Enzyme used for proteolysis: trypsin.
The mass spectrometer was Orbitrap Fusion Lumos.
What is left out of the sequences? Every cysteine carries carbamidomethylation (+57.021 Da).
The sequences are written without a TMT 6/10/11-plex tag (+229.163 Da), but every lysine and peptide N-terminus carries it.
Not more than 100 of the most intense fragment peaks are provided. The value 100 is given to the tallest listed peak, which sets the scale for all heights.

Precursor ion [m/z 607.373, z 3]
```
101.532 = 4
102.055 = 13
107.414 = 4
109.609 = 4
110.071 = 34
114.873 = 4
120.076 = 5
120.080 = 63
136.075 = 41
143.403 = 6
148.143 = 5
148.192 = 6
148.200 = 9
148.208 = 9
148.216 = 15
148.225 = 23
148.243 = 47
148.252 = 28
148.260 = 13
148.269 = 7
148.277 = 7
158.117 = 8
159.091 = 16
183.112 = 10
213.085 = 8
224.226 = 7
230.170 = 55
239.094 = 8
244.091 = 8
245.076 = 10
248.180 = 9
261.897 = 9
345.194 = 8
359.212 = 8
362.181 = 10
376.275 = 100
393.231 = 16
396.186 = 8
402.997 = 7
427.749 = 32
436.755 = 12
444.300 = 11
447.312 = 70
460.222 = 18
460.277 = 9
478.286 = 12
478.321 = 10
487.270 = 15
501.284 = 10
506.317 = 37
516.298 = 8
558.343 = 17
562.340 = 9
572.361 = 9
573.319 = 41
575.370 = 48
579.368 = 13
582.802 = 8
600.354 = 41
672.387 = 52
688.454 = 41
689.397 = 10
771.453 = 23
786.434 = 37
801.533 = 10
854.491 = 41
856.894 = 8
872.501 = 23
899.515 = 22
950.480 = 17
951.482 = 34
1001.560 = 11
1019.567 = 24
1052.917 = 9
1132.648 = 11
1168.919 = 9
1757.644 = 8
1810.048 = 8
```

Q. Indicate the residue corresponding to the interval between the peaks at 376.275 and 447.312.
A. A difference of 71.037 is observed; it matches alanine (A), residue mass 71.037.

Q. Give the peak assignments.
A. 120.08 -> imm(F) | 230.17 -> intact tag | 376.28 -> y1 | 447.31 -> y2 | 558.34 -> y3-NH3 | 573.32 -> b3 | 575.37 -> y3 | 672.39 -> b4 | 688.45 -> y4 | 771.45 -> b5 | 801.53 -> y5 | 854.49 -> b6-H2O | 872.50 -> b6 | 1001.56 -> b7-H2O | 1019.57 -> b7 | 1132.65 -> b8

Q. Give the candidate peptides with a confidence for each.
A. {"QSQVVTFILQAK": "very strong"}